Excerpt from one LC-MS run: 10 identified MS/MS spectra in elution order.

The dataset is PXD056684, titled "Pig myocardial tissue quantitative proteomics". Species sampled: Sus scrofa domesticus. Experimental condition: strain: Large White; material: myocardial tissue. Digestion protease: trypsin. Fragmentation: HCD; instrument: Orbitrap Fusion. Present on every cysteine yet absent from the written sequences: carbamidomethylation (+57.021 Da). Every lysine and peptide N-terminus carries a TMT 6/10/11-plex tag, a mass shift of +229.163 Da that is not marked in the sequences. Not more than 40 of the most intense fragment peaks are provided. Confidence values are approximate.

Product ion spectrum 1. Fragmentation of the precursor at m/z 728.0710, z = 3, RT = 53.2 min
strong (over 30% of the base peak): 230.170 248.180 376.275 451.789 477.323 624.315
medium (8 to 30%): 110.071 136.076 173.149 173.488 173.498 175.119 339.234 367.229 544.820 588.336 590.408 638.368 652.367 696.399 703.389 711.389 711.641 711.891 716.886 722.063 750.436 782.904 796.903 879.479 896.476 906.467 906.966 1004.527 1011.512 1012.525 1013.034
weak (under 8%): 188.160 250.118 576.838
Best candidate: LKSDGESQECITK
Confidence in the match: 0.99
Mods: only the fixed ones
Explained intensity: 39%
Peak labels: 230.170 [cleaved tag]; 451.789 [b4²⁺]; 477.323 [y2]; 376.275 [y1]; 750.436 [y4]; 652.367 [b8²⁺]; 716.886 [b9²⁺]; 796.903 [b10²⁺]; 544.820 [b6²⁺]; 590.408 [y3]; 722.063 [p-H2O³⁺]; 879.479 [y5]; 588.336 [b7²⁺]

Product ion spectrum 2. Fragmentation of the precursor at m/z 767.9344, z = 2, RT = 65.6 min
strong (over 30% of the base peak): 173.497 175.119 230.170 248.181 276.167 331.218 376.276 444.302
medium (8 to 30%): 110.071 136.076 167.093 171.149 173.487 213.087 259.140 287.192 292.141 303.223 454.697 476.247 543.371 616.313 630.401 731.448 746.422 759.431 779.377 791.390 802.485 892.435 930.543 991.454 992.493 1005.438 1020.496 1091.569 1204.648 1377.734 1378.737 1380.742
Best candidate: TIVSTAQISETR
Confidence in the match: 0.99
Mods: only the fixed ones
Explained intensity: 48%
Peak labels: 230.170 [cleaved tag]; 276.167 [y2]; 175.119 [y1]; 331.218 [b1]; 444.302 [b2]; 930.543 [b7]; 543.371 [b3]; 992.493 [y9]; 1091.569 [y10]; 1204.648 [y11]; 802.485 [b6]; 259.140 [y2-NH3]; 731.448 [b5]; 630.401 [b4]; 303.223 [a1]

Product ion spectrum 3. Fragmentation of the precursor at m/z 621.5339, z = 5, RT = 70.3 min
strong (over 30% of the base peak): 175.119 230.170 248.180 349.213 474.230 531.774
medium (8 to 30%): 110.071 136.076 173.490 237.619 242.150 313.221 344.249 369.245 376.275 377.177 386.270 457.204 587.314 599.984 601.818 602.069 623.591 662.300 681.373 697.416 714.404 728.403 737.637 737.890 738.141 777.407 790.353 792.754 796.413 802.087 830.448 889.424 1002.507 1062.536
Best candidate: RPVDSYDIPKREEESSGLLPSDR
Confidence in the match: 0.90
Mods: only the fixed ones
Explained intensity: 55%
Peak labels: 474.230 [y4]; 175.119 [y1]; 230.170 [cleaved tag]; 531.774 [b7²⁺]; 349.213 [b4²⁺]; 802.087 [b17³⁺]; 681.373 [y16³⁺]; 1062.536 [b7]; 237.619 [y4²⁺]; 377.177 [y3]; 587.314 [y5]; 457.204 [y4-NH3]; 136.076 [imm(Y)]; 697.416 [b4]; 386.270 [b1]

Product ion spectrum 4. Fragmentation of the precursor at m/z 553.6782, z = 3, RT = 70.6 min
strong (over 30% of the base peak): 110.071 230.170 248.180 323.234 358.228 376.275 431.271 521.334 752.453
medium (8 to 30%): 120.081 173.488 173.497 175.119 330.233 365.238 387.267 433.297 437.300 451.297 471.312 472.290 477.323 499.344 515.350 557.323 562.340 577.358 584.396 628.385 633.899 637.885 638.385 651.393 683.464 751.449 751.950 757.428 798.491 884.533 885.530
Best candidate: QIIVDSEIRK
Confidence in the match: 0.99
Mods: only the fixed ones
Explained intensity: 40%
Peak labels: 230.170 [cleaved tag]; 431.271 [y5²⁺]; 376.275 [y1]; 323.234 [y3²⁺]; 358.228 [b1]; 471.312 [b2]; 798.491 [b5]; 584.396 [b3]; 330.233 [a1]; 515.350 [y2-NH3]; 885.530 [b6]; 683.464 [b4]
Probable co-eluting peptide: VAVEEVDEEGK, 3+, precursor 554.64. Ions: 433.297 [y2]; 499.344 [b3]; 562.340 [y3]; 628.385 [b4]; 757.428 [b5]

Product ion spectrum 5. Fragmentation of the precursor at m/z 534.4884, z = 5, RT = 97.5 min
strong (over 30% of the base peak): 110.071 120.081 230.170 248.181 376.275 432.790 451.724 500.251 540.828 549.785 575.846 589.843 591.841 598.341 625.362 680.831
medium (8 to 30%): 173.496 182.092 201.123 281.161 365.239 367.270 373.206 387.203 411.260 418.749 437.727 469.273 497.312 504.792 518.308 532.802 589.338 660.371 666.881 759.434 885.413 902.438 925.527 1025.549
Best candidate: EREEEPVFDLDSEMKK
Confidence in the match: 0.99
Mods: only the fixed ones
Explained intensity: 55%
Peak labels: 680.831 [b9²⁺]; 500.251 [b6²⁺]; 120.081 [imm(F)]; 230.170 [cleaved tag]; 540.828 [y5²⁺]; 549.785 [b7²⁺]; 376.275 [y1]; 451.724 [b5²⁺]; 598.341 [y6²⁺]; 432.790 [y3²⁺]; 387.203 [b4²⁺]; 367.270 [y2²⁺]; 589.338 [y6-H2O²⁺]; 497.312 [y4²⁺]; 902.438 [b5]; 885.413 [b5-NH3]

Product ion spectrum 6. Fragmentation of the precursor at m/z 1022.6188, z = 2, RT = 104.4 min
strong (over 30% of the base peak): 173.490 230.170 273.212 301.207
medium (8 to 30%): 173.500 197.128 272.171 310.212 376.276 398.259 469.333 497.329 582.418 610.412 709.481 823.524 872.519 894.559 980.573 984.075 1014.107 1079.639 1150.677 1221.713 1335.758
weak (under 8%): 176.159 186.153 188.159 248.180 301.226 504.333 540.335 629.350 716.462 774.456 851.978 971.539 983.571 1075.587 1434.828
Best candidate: APVLVNAAVTYSKPR
Confidence in the match: 0.99
Mods: only the fixed ones
Explained intensity: 80%
Protein's organism: Sus scrofa
Peak labels: 230.170 [cleaved tag]; 301.207 [b1]; 273.212 [a1]; 610.412 [b4]; 872.519 [y14²⁺]; 497.329 [b3]; 1014.107 [p-NH3²⁺]; 709.481 [b5]; 1335.758 [y10]; 197.128 [int. PV]; 980.573 [y6]; 469.333 [a3]; 1150.677 [y8]; 823.524 [b6]; 582.418 [a4]; 272.171 [y2]; 310.212 [int. PVL]; 1079.639 [y7]; 894.559 [b7]; 398.259 [b2]; 1221.713 [y9]; 716.462 [y4]; 1434.828 [y11]; 774.456 [y12²⁺]

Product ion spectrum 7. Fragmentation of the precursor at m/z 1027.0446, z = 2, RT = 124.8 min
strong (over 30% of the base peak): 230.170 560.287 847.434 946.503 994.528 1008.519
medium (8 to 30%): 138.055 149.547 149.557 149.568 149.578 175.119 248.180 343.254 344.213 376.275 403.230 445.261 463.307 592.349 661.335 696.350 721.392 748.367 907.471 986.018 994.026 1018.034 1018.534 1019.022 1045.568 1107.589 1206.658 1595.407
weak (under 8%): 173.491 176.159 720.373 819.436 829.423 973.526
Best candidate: NTDTSVVVTWEESK
Confidence in the match: 0.99
Mods: only the fixed ones
Explained intensity: 67%
Peak labels: 230.170 [cleaved tag]; 560.287 [b3]; 847.434 [b6]; 946.503 [b7]; 1008.519 [y6]; 376.275 [y1]; 463.307 [y2]; 748.367 [b5]; 1018.534 [p-NH3²⁺]; 344.213 [b1]; 907.471 [y5]; 592.349 [y3]; 1107.589 [y7]; 1045.568 [b8]; 1018.034 [p-H2O²⁺]; 661.335 [b4]; 1206.658 [y8]; 721.392 [y4]; 445.261 [b2]; 819.436 [a6]; 829.423 [b6-H2O]; 720.373 [a5]

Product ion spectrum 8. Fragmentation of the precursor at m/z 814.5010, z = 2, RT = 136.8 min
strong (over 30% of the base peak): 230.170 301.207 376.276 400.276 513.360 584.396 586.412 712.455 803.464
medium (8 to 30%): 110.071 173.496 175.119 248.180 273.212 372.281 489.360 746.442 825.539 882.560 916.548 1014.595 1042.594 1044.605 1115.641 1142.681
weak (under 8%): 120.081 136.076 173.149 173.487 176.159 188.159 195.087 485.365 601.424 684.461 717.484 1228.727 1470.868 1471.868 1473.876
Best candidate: AVLAQLGCPIK
Confidence in the match: 0.99
Mods: only the fixed ones
Explained intensity: 80%
Peak labels: 230.170 [cleaved tag]; 376.276 [y1]; 586.412 [y3]; 400.276 [b2]; 301.207 [b1]; 712.455 [b5]; 513.360 [b3]; 584.396 [b4]; 803.464 [y5]; 916.548 [y6]; 825.539 [b6]; 372.281 [a2]; 273.212 [a1]; 1115.641 [y8]; 489.360 [y2]; 882.560 [b7]; 1042.594 [b8]; 1044.605 [y7]; 746.442 [y4]; 1014.595 [a8]; 1228.727 [y9]; 684.461 [a5]; 485.365 [a3]

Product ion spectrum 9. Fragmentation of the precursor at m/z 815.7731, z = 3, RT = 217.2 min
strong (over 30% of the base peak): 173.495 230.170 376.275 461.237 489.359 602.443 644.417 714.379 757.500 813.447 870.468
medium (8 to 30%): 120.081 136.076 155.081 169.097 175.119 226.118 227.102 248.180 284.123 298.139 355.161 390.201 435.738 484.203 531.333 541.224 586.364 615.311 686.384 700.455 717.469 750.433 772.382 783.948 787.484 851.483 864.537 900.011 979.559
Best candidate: CAPGVVGPAEADIDFDIIK
Confidence in the match: 0.99
Mods: only the fixed ones
Explained intensity: 70%
Peak labels: 376.275 [y1]; 714.379 [b5]; 813.447 [b6]; 230.170 [cleaved tag]; 489.359 [y2]; 870.468 [b7]; 461.237 [b2]; 602.443 [y3]; 717.469 [y4]; 979.559 [y6]; 686.384 [a5]; 615.311 [b4]; 864.537 [y5]; 120.081 [imm(F)]; 298.139 [int. PAE]; 390.201 [b1]; 226.118 [int. APG]; 155.081 [int. PG]; 169.097 [int. AP]; 355.161 [int. GPAE]; 484.203 [int. PAEAD]

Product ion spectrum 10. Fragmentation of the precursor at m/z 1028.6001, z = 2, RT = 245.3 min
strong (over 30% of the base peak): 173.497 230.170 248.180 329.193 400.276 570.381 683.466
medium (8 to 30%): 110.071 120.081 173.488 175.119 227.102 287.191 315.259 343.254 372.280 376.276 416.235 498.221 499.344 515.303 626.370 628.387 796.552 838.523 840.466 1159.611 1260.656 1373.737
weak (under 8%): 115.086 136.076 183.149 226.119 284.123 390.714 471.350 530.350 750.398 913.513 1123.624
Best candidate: GLVAIITGGASGLGLATAER
Confidence in the match: 0.90
Mods: only the fixed ones
Explained intensity: 46%
Protein's organism: Sus scrofa
Peak labels: 230.170 [cleaved tag]; 570.381 [b4]; 400.276 [b2]; 683.466 [b5]; 175.119 [y1]; 499.344 [b3]; 1260.656 [y14]; 287.191 [b1]; 372.280 [a2]; 1373.737 [y15]; 1159.611 [y13]; 796.552 [b6]; 471.350 [a3]